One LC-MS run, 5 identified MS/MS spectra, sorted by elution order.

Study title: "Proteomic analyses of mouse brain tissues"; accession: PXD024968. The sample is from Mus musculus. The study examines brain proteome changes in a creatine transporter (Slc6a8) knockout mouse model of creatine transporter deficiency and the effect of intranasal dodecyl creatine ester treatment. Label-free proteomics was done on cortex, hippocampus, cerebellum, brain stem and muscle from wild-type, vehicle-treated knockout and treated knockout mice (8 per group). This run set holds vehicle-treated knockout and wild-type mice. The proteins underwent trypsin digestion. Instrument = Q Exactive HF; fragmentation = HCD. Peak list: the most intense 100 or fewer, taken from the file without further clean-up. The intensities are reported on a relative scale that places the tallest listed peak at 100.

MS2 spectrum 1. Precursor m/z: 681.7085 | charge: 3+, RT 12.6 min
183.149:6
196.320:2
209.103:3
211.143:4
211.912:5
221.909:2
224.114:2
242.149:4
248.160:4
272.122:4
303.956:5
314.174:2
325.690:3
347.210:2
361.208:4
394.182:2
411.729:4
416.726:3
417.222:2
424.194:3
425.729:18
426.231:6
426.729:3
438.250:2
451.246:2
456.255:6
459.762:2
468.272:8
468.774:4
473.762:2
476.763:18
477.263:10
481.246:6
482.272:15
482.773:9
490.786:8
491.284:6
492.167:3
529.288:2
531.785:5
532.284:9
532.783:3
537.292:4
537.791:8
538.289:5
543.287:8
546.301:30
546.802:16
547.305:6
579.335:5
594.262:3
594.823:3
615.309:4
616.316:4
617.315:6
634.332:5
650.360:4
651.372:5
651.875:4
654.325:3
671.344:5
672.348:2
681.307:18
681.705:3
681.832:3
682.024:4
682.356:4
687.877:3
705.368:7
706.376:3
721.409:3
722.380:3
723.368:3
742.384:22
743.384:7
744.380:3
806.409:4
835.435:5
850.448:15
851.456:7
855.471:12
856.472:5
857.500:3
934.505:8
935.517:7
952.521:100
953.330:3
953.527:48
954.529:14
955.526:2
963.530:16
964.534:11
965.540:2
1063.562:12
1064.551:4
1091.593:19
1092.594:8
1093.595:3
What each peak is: 248.160 (y2 +TK), 456.255 (y4 +HA), 543.287 (y5 +S), 671.344 (y6 +Q), 742.384 (y7 +A), 855.471 (y8 +L), 952.521 (y9 +P), 476.763 (y9^2+), 579.335 (b5), 325.690 (b6^2+ +A), 721.409 (b7 +A), 361.208 (b7^2+), 850.448 (b8 +E), 425.729 (b8^2+), 963.530 (b9 +I), 482.272 (b9^2+), 1091.593 (b10 +Q), 546.301 (b10^2+), 594.823 (b11^2+ +P), 651.372 (b12^2+ +L), 438.250 (y4-H2O), 654.325 (y6-NH3), 934.505 (y9-H2O), 531.785 (y10-H2O^2+), 532.284 (y10-NH3^2+), 416.726 (b8-H2O^2+), 473.762 (b9-NH3^2+), 537.292 (b10-H2O^2+), 537.791 (b10-NH3^2+), 681.705 (precursor^3+), 183.149 (internal PL-CO), 209.103 (internal HA), 211.143 (internal PL), 242.149 (internal IQ), 272.122 (internal AAE), 394.182 (internal GQHA), 424.194 (internal AQSH), 634.332 (internal PLAQSH), 426.231 (b8^2+ M+1), 426.729 (b8^2+ M+2), 477.263 (y9^2+ M+1), 482.773 (b9^2+ M+1), 532.783 (y10-NH3^2+ M+1), 538.289 (b10-NH3^2+ M+1), 546.802 (b10^2+ M+1), 547.305 (b10^2+ M+2), 651.875 (b12^2+ M+1), 672.348 (y6 M+1), 743.384 (y7 M+1), 851.456 (b8 M+1), 856.472 (y8 M+1), 953.527 (y9 M+1), 954.529 (y9 M+2), 955.526 (y9 M+3), 964.534 (b9 M+1), 965.540 (b9 M+2), 1092.594 (b10 M+1), 1093.595 (b10 M+2)
Candidates:
1. KKGQHAAEIQPLAQSHATK (0.99)
Elemental formula: C88H147N29O27
Source protein: Myoglobin (Mb, P04247)
Stretches of unproven order: K1-H5, H16-A17, T18-K19

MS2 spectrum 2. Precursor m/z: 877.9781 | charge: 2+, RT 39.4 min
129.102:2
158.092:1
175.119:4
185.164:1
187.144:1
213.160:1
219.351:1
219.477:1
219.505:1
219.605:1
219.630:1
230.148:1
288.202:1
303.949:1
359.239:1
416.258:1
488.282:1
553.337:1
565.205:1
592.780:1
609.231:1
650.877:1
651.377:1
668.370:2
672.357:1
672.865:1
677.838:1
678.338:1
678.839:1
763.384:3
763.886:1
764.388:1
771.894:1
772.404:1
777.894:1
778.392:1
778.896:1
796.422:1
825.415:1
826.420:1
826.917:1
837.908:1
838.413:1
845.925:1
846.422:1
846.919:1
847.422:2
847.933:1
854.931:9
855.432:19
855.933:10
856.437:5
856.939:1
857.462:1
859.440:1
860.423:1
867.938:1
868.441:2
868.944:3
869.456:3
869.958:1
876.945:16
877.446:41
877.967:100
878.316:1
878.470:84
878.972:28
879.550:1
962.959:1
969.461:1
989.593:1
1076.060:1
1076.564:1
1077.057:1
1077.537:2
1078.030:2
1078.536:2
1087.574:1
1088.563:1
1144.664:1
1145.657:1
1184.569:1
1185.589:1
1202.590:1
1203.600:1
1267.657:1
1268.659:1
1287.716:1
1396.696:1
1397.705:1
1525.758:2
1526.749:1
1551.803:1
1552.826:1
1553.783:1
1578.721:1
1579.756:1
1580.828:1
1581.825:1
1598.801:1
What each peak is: 175.119 (y1 +R), 359.239 (y3 +LA), 488.282 (y4 +E), 1087.574 (y9), 1202.590 (y10 +D), 771.894 (y13^2+ +PSR), 213.160 (b2 +LV), 553.337 (b5 +PSR), 668.370 (b6 +D), 796.422 (b7 +Q), 1267.657 (b11), 1396.696 (b12 +E), 1580.828 (b14 +LA), 158.092 (y1-NH3), 1184.569 (y10-H2O), 1185.589 (y10-NH3), 1525.758 (y13-NH3), 763.384 (y13-NH3^2+), 185.164 (a2), 1552.826 (a14), 877.967 (precursor^2+), 763.886 (y13-NH3^2+ M+1), 764.388 (y13-NH3^2+ M+2), 878.470 (precursor^2+ M+1), 878.972 (precursor^2+ M+2), 1203.600 (y10 M+1), 1268.659 (b11 M+1), 1397.705 (b12 M+1), 1526.749 (y13-NH3 M+1), 1581.825 (b14 M+1)
Candidates:
1. LVPSRDQTLQEELAR (0.90)
Elemental formula: C74H127N23O26
Source protein: Alpha-actinin-3 (Actn3, O88990)
Stretches of unproven order: L1-V2, P3-R5, T8-E11, L13-A14

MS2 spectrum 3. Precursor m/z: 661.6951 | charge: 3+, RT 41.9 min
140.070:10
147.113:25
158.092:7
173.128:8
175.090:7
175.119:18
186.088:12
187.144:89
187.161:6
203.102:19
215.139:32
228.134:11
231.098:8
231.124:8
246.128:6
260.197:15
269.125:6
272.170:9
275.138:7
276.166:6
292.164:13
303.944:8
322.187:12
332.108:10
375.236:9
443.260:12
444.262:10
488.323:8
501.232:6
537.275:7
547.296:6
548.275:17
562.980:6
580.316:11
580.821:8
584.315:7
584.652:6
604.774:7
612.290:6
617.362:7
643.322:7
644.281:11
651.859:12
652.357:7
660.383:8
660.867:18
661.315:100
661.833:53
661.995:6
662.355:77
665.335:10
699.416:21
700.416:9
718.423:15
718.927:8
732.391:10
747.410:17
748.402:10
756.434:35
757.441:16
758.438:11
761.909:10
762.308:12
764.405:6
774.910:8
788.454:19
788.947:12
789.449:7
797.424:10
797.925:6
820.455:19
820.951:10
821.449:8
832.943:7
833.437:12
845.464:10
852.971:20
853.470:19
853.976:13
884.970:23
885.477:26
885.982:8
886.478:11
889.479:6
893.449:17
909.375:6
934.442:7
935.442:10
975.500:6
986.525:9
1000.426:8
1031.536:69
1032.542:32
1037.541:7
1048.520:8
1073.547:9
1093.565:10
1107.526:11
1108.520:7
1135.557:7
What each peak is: 147.113 (y1 +K), 260.197 (y2 +I), 718.423 (y14^2+), 820.455 (y16^2+ +GM(+15.99)), 884.970 (y17^2+ +E), 215.139 (b2 +TL), 788.454 (y16-CH4SO^2+), 852.971 (y17-CH4SO^2+), 1032.542 (b11-CH4SO), 187.144 (a2), 228.134 (internal GAV), 322.187 (internal HAL), 718.927 (y14^2+ M+1), 820.951 (y16^2+ M+1), 821.449 (y16^2+ M+2), 853.470 (y17-CH4SO^2+ M+1), 853.976 (y17-CH4SO^2+ M+2)
Candidates:
1. TLEGM(+15.99)GAVHALRGEVVSIK (0.90)
Elemental formula: C85H147N25O27S
Source protein: Titin (Ttn, A2ASS6)
Stretches of unproven order: T1-L2, G4-M5, G6-S17
Likely interfering peptide: AADKDTC(+57.02)FSTEGPNLVTR, 3+, precursor 661.31. Ions: 175.119 (y1), 276.166 (y2), 375.236 (y3), 488.323 (y4), 501.232 (b5), 699.416 (y6), 756.434 (y7), 762.308 (b7), 885.477 (y8), 909.375 (b8), 986.525 (y9)

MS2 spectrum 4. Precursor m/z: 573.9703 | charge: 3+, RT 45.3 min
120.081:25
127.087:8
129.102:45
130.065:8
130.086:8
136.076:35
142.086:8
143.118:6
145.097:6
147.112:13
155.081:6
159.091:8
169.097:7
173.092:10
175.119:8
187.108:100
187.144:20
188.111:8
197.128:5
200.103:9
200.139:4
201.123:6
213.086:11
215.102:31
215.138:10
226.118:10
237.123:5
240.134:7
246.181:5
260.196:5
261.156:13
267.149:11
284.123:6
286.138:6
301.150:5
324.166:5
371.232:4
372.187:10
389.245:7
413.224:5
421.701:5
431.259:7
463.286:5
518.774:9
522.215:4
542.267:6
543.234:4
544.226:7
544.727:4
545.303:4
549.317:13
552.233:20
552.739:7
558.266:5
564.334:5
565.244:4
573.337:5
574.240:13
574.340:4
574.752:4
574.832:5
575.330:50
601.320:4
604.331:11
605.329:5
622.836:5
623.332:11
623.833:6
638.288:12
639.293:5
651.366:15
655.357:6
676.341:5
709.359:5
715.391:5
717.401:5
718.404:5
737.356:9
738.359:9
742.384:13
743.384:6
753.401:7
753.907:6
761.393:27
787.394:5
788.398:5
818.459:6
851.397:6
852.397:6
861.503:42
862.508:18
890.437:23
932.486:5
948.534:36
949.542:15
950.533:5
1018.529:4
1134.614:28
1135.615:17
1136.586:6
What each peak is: 147.112 (y1 +K), 463.286 (y4 +TSK), 564.334 (y5 +T), 651.366 (y6 +S), 861.503 (y8 +PL), 431.259 (y8^2+), 948.534 (y9 +S), 1134.614 (y10 +W), 753.401 (y14^2+), 215.102 (b2 +DV), 286.138 (b3 +A), 787.394 (b15^2+), 129.102 (y1-H2O), 130.086 (y1-NH3), 622.836 (y11-H2O^2+), 623.332 (y11-NH3^2+), 187.108 (a2), 301.150 (internal TAQ), 372.187 (internal ATAQ), 159.091 (immonium W), 188.111 (a2 M+1), 623.833 (y11-NH3^2+ M+1), 753.907 (y14^2+ M+1), 862.508 (y8 M+1), 949.542 (y9 M+1), 1135.615 (y10 M+1)
Candidates:
1. DVATAQWSPLSTTSKK (0.99)
Elemental formula: C75H122N20O26
Source protein: Titin (Ttn, A2ASS6)
Stretches of unproven order: D1-V2, T4-Q6, P9-L10, T13-K15
Likely interfering peptide: SVHADAGVYTITLENK, 3+, precursor 573.30. Ions: 261.156 (y2), 324.166 (b3), 604.331 (y5), 638.288 (b7), 737.356 (b8), 818.459 (y7)

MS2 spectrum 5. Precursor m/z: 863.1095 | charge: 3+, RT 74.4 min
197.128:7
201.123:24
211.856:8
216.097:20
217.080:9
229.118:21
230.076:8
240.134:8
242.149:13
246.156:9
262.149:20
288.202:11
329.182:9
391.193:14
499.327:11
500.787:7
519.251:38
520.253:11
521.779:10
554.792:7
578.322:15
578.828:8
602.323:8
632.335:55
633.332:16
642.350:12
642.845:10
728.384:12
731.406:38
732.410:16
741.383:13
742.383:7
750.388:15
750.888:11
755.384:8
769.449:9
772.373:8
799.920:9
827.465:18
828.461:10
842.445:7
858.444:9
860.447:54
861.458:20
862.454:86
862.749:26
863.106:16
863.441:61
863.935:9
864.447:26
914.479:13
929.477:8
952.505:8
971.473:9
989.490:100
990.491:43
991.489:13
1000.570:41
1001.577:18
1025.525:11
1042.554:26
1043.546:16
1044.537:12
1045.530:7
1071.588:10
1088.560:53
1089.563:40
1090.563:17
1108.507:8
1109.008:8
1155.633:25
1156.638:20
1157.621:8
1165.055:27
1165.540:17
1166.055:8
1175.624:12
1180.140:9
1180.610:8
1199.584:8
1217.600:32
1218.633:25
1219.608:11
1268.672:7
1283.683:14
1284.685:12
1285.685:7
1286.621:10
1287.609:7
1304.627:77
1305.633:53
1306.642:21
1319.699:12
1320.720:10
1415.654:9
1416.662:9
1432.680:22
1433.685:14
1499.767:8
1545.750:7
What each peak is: 262.149 (y2 +SR), 391.193 (y3 +E), 519.251 (y4 +Q), 632.335 (y5 +I), 731.406 (y6 +V), 860.447 (y7 +E), 989.490 (y8 +E), 1088.560 (y9 +V), 1217.600 (y10 +E), 1304.627 (y11 +S), 1432.680 (y12 +Q), 1545.750 (y13 +L), 499.327 (b4), 728.384 (b6 +ND), 827.465 (b7 +V), 914.479 (b8 +S), 1042.554 (b9 +Q), 521.779 (b9^2+), 1155.633 (b10 +L), 578.322 (b10^2+), 1283.683 (b11 +Q), 642.350 (b11^2+), 1499.767 (b13 +SE), 750.388 (b13^2+), 799.920 (b14^2+ +V), 842.445 (y7-H2O), 971.473 (y8-H2O), 1199.584 (y10-H2O), 1286.621 (y11-H2O), 1415.654 (y12-NH3), 1025.525 (b9-NH3), 741.383 (b13-H2O^2+), 863.106 (precursor^3+), 201.123 (internal EV-CO), 216.097 (internal SQ), 217.080 (internal SE), 229.118 (internal EV), 230.076 (internal ND), 242.149 (internal QL), 329.182 (internal SQL), 520.253 (y4 M+1), 578.828 (b10^2+ M+1), 732.410 (y6 M+1), 750.888 (b13^2+ M+1), 990.491 (y8 M+1), 991.489 (y8 M+2), 1089.563 (y9 M+1), 1090.563 (y9 M+2), 1156.638 (b10 M+1), 1284.685 (b11 M+1), 1285.685 (b11 M+2), 1305.633 (y11 M+1), 1306.642 (y11 M+2), 1416.662 (y12-NH3 M+1), 1433.685 (y12 M+1)
Candidates:
1. KKLENDVSQLQSEVEEVIQESR (0.99)
Elemental formula: C108H183N31O42
Source protein: Myosin-8 (Myh8, P13542)
Stretches of unproven order: K1-E4, N5-D6, S21-R22